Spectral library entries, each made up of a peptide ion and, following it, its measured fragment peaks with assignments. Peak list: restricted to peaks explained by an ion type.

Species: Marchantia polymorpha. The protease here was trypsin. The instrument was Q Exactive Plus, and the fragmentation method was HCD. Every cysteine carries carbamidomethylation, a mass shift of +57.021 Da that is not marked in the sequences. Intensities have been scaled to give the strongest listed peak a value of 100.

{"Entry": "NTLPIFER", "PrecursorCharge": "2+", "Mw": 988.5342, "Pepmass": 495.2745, "m_z": [102.0550,120.0805,158.0917,175.1182,183.1488,187.1433,188.1023,198.0865,211.1434,215.1383,216.0971,233.1637,261.1588,311.1694,329.1805,331.1854,387.7288,434.2013,451.2274,564.3109,644.3404,661.3640,774.4471], "relInt": [2,19,2,16,5,7,15,15,3,3,27,4,2,10,6,14,2,2,7,5,4,100,19], "label": ["imm E","imm F","y1-NH3","y1","internal-LP-CO","internal-TL-CO","a2","b2-H2O","internal-LP","internal-TL","b2","internal-IF-CO","internal-IF","b3-H2O","b3","y5++","y6++","y3-NH3","y3","y4","y5-NH3","y5","y6"]}
How sure: 99%

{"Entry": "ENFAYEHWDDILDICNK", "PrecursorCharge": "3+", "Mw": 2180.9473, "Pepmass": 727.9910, "m_z": [102.0551,110.0714,120.0808,129.1021,130.0862,133.0428,136.0754,147.1126,159.0913,201.1227,216.0969,226.0818,227.0654,229.1172,244.0923,244.1283,249.0974,261.1551,267.1085,324.1453,373.1498,391.1603,404.1569,421.1857,430.1717,444.1869,501.2080,534.2697,554.1976,649.2958,714.8304,762.3794,860.8832,875.4676,896.4022,969.9375,990.4855,1105.5192,1289.4839,1291.5989,1402.5692], "relInt": [19,19,100,30,6,10,15,10,6,13,7,43,6,12,41,6,6,31,11,6,43,8,12,52,14,15,6,42,12,68,28,54,19,10,29,15,10,16,31,21,6], "label": ["a1","imm H","imm F","y1-H2O","y1-NH3","imm C(cam)","imm Y","y1","imm W","internal-DI-CO","a2","b2-H2O","b2-NH3","internal-DI","b2","y2-NH3","internal-EH-H2O","y2","internal-EH","internal-HW","b3-H2O","b3","y3-NH3","y3","internal-YEH","b4-H2O","internal-AYEH","y4","internal-HWDD","y5","y11++","y6","y13++","y7","y14++","y15++","y8","y9","b10-H2O","y10","b11-H2O"]}
How sure: 99%

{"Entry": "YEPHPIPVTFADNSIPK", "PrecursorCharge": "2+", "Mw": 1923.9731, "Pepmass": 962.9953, "m_z": [110.0719,120.0812,129.1027,136.0762,147.1129,207.1243,226.1552,235.1188,244.1654,265.1197,293.1134,445.2535,499.2295,527.2244,558.3240,624.2750,709.3694,737.3603,768.4121,775.8696,784.8740,816.9413,933.4839,953.9846,1188.6217,1398.7623,1568.7334,1653.8179,1681.8192], "relInt": [12,11,20,7,12,24,10,63,100,7,7,14,15,38,10,5,5,20,10,8,8,50,6,13,46,84,7,7,33], "label": ["imm H","imm F","y1-H2O","imm Y","y1","internal-PH-CO","y2-H2O","internal-PH","y2","a2","b2","internal-PHPI","a4","b4","y5","b5","a6","b6","y14++","b14-H2O++","b14++","y15++","b8","precursor-H2O++","y11","y13","b14","a15","b15"]}
How sure: 99%